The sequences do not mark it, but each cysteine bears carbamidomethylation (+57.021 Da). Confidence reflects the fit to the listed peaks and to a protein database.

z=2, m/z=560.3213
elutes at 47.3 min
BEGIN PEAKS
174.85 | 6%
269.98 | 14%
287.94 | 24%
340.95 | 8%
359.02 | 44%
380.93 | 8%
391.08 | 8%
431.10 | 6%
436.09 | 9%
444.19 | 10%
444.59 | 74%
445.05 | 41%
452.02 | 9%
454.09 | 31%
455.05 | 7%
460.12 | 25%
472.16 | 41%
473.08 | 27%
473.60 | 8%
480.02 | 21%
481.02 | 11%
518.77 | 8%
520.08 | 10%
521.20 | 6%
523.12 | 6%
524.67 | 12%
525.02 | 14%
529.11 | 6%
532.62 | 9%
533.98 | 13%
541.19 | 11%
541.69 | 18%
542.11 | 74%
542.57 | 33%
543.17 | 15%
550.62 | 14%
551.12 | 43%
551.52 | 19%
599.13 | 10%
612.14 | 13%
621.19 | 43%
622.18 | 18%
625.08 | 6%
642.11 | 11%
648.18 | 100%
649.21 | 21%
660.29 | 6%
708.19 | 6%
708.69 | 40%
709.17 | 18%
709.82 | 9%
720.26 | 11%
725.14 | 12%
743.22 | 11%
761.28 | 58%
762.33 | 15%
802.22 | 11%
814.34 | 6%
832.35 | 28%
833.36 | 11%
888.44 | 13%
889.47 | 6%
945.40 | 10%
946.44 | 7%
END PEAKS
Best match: SSLALSTTALR
Estimated confidence: good, 85%
Runners-up: TSVALSTTALR (speculative, 15%)
More than one sequence is compatible with the scan.
Molecular formula: C47H86N14O17
Monoisotopic mass: 1118.6295 Da
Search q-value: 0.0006
Precursor neutral mass: 1118.628 Da
Order taken from the database: S1-L3, S6-T7, T8-R11
Marked peaks, assuming the first:
269.98 → b3-H2O
287.94 → b3 or y2
340.95 → b4-H2O
359.02 → b4 or y3
454.09 → b5-H2O
455.05 → b5-H2O 13C
460.12 → y4
472.16 → b5
541.19 → b6-H2O
551.12 → prec-H2O^2
642.11 → b7-H2O
648.18 → y6
649.21 → y6 13C
660.29 → b7
743.22 → b8-H2O
761.28 → y7
762.33 → y7 13C
832.35 → y8
833.36 → y8 13C
945.40 → y9 or b10

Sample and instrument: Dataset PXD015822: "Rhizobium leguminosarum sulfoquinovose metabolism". Derived from Rhizobium cf. leguminosarum. Recorded for this sample: material: whole cell lysate; treatment: sulfoquinovose. Cleaved with trypsin. MS2 spectra: CID, acquired on LTQ Orbitrap Elite. Fragment tolerance: 0.5 m/z.